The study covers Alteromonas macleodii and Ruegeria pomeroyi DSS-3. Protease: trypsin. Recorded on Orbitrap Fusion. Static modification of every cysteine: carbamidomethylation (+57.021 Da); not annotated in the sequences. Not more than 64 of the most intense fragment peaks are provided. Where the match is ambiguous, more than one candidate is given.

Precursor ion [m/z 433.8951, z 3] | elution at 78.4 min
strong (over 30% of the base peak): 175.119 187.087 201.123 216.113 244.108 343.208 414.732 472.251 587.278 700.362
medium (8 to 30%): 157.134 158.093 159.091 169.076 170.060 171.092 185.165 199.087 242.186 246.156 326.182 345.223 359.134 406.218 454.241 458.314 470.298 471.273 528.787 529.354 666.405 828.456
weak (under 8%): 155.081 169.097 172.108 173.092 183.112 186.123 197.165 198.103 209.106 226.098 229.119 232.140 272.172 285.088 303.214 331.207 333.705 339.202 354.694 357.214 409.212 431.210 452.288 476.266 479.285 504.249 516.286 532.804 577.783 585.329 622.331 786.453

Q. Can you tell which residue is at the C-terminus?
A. That is arginine (R).

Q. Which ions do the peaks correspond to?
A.
- 175.12: y(1) +R
- 246.16: y(2) +A
- 343.21: y(3) +P
- 172.11: y(3) 2+
- 472.25: y(4) +E
- 587.28: y(5) +D
- 700.36: y(6) +I
- 828.46: y(7) +K
- 414.73: y(7) 2+
- 471.27: y(8) 2+ +L
- 528.79: y(9) 2+ +D
- 244.11: b(2) +GW
- 359.13: b(3) +D
- 158.09: y(1)-NH3
- 326.18: y(3)-NH3
- 454.24: y(4)-H2O
- 406.22: y(7)-NH3 2+
- 226.10: b(2)-H2O
- 216.11: a(2)
- 169.10: internal PA
- 201.12: internal DL-CO
- 229.12: internal DL
- 242.19: internal LK
- 357.21: internal DLK
- 470.30: internal DLKI
- 159.09: Imm-W

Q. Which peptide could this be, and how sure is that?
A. GWDLKIDEPAR, probability 99%

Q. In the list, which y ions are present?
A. y1, y2, y3, y4, y5, y6, y7, y8 and y9.

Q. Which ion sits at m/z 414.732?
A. m/z 414.732: y(7) 2+, the last 7 residues (KIDEPAR), charge 2+.

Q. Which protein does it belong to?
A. DUF924 domain-containing protein (SPO2224, Q5LRA5, Ruegeria pomeroyi), residues 96 to 106.

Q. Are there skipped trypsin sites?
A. No cut occurred after K5, so the count is 1.